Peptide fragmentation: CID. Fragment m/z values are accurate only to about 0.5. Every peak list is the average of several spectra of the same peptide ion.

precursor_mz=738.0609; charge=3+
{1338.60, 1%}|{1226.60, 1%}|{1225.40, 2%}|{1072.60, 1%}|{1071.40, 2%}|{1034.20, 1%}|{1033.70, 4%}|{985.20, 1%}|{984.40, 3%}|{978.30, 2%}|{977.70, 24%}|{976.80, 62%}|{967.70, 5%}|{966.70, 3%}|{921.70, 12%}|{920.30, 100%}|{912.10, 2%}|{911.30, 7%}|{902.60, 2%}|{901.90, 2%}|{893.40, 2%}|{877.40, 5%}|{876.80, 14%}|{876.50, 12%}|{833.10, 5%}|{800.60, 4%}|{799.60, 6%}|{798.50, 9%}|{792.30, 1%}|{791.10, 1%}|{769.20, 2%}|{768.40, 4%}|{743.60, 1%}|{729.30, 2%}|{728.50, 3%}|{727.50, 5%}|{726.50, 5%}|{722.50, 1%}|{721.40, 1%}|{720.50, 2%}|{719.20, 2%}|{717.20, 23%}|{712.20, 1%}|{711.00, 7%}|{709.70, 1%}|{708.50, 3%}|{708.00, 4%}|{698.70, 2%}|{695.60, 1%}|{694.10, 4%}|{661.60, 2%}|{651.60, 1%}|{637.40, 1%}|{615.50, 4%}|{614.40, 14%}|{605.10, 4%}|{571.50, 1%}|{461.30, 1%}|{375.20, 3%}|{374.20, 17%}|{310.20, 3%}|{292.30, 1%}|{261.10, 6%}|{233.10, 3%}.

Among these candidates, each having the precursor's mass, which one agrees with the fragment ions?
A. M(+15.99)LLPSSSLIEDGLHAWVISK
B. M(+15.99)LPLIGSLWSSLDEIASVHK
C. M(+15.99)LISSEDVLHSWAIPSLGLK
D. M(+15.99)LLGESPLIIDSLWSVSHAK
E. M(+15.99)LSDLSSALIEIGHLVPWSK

Answer C: M(+15.99)LISSEDVLHSWAIPSLGLK. The number of matched b and y ions is 6 for A, 4 for B, 22 for C, 5 for D and 5 for E.

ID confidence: 0.99
Interpreted peaks: 614.40 y6; 727.50 y7; 798.50 y8; 605.10 y11^2; 711.00 y13^2; 768.40 y14^2; 833.10 y15^2; 876.80 y16^2; 920.30 y17^2; 261.10 b2; 374.20 b3; 708.00 b12^2; 233.10 a2; 976.80 y18^2 or b18^2; 375.20 b3 iso1; 615.50 y6 iso1